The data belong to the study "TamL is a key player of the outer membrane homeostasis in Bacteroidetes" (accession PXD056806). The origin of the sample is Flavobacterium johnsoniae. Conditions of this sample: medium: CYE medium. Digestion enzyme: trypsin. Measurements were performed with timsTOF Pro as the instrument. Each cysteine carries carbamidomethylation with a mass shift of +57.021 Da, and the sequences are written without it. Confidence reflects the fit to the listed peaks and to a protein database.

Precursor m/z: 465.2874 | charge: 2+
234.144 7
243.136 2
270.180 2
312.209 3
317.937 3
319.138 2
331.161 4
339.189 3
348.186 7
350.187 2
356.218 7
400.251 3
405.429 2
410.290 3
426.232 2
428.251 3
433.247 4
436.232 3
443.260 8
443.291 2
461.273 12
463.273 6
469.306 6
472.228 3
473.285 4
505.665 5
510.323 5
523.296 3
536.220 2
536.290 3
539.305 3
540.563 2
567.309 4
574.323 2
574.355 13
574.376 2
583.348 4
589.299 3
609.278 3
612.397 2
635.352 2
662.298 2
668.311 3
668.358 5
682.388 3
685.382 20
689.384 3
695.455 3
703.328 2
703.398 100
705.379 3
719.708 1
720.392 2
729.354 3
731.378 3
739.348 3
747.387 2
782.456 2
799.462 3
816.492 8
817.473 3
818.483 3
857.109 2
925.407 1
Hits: {"LIELINSK": "confident"}
Monoisotopic mass: 928.5593 Da | Error: +1.0 ppm | Bonds covered: 6 of 7 | Observed mass: 928.560 Da | Residues whose order the peaks leave open: S7-K8
Assignments:
m/z 703.40: y6
m/z 685.38: y6-H2O
m/z 574.36: y5
m/z 461.27: y4
m/z 443.26: y4-H2O
m/z 816.49: y7
m/z 348.19: y3
m/z 234.14: y2
m/z 356.22: b3
m/z 469.31: b4
m/z 331.16: y3-NH3
m/z 428.25: int LINS
m/z 799.46: y7-NH3
m/z 243.14: int IE